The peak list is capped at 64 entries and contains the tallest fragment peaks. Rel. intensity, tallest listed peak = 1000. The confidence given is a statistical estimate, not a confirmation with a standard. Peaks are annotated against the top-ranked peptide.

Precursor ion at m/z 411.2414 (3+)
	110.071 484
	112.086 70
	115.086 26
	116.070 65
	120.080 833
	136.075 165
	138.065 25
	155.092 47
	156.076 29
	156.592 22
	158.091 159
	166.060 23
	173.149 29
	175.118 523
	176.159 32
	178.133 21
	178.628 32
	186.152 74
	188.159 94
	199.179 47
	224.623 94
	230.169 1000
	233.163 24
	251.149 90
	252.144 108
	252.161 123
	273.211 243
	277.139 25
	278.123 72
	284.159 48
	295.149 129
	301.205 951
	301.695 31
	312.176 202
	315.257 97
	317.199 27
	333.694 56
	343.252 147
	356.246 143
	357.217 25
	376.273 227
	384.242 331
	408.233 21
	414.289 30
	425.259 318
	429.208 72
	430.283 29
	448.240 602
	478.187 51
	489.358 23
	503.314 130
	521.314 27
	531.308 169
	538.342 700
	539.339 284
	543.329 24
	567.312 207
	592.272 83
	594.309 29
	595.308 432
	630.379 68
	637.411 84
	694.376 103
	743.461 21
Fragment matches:
- y1 +R, 175.118
- y2 +H, 312.176
- y2²⁺, 156.592
- y3 +L, 425.259
- y4 +L, 538.342
- y5 +V, 637.411
- b1 +(tmt)-A, 301.205
- b2 +M(ox), 448.240
- b3 +F, 595.308
- b4 +V, 694.376
- y1-NH3, 158.091
- y2-NH3, 295.149
- y3-NH3, 408.233
- y4-NH3, 521.314
- b2-CH4SO, 384.242
- b3-CH4SO, 531.308
- b4-CH4SO, 630.379
- b5-CH4SO, 743.461
- a1, 273.211
- a3, 567.312
- internal LH, 251.149
- Imm-H, 110.071
- Imm-R-NH3, 112.086
- Imm-F, 120.080
- whole tag, 230.169
Sequence: (tmt)-AM(ox)FVLLHR
P(correct): 99%
Alternatives: none found
Molecular formula: C54[13C]4H95N14[15N]O12S; Monoisotopic mass: 1230.7110 Da; Mass error: -7.0 ppm; Cleavages seen: 7 of 7; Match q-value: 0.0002; Neutral mass: 1230.702 Da; Residues whose order the peaks leave open: none

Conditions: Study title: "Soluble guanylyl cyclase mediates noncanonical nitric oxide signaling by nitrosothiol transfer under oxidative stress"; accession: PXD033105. Species in the dataset: Mus musculus and Rattus norvegicus. Enzyme used for proteolysis: trypsin. The experiment used Q Exactive HF as its mass spectrometer.